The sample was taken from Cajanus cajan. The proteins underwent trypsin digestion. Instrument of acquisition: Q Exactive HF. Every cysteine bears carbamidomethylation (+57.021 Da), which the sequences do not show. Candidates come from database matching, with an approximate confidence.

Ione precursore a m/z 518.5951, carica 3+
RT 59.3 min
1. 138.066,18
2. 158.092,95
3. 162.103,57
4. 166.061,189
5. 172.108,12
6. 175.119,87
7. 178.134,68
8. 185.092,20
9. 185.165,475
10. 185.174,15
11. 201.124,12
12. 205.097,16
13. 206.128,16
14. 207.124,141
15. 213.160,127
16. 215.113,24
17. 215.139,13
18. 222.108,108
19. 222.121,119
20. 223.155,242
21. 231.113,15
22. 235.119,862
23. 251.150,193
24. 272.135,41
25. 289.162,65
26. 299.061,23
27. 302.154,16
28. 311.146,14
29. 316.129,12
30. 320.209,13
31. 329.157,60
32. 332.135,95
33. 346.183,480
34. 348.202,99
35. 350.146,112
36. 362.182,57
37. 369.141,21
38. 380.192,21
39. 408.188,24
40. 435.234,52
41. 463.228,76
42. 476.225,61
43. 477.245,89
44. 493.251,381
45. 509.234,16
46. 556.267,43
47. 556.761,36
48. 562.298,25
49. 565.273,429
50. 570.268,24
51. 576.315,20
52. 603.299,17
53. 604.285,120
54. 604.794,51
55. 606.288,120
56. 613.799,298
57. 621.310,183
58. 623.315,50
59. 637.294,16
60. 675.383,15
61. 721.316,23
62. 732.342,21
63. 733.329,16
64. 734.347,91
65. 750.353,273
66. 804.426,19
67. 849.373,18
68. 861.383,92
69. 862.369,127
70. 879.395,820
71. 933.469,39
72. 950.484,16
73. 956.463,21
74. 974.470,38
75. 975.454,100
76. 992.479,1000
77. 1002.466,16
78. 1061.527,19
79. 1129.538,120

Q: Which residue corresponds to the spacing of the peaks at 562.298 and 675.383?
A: It works out to 113.085, which fits leucine or isoleucine (L/I) (residue mass 113.084).

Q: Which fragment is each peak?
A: 175.119 = y(1) +R, 289.162 = y(3) +GG, 346.183 = y(4) +G, 493.251 = y(5) +F, 621.310 = y(6) +Q, 750.353 = y(7) +E, 879.395 = y(8) +E, 992.479 = y(9) +I, 1129.538 = y(10) +H, 565.273 = y(10)^2+, 613.799 = y(11)^2+ +P, 213.160 = b(2) +VL, 562.298 = b(5) +DPH, 675.383 = b(6) +I, 804.426 = b(7) +E, 933.469 = b(8) +E, 1061.527 = b(9) +Q, 158.092 = y(1)-17, 215.113 = y(2)-17, 272.135 = y(3)-17, 329.157 = y(4)-17, 476.225 = y(5)-17, 604.285 = y(6)-17, 732.342 = y(7)-18, 733.329 = y(7)-17, 861.383 = y(8)-18, 862.369 = y(8)-17, 974.470 = y(9)-18, 975.454 = y(9)-17, 556.267 = y(10)-18^2+, 556.761 = y(10)-17^2+, 185.165 = a(2), 205.097 = internal FG, 207.124 = internal PH-28, 223.155 = internal HI-28, 235.119 = internal PH, 251.150 = internal HI, 348.202 = internal PHI, 350.146 = internal DPH, 362.182 = internal HIE-18, 380.192 = internal HIE, 463.228 = internal LDPH, 477.245 = internal PHIE, 509.234 = internal HIEE, 606.288 = internal PHIEE, 734.347 = internal PHIEEQ

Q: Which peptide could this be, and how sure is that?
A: VLDPHIEEQFGGGR
Confidence: confident, 99%

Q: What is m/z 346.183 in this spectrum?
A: The annotation at m/z 346.183 is y(4), which stands for the last 4 residues (GGGR), charge 1+.

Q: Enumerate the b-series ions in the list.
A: b2, b5, b6, b7, b8 and b9.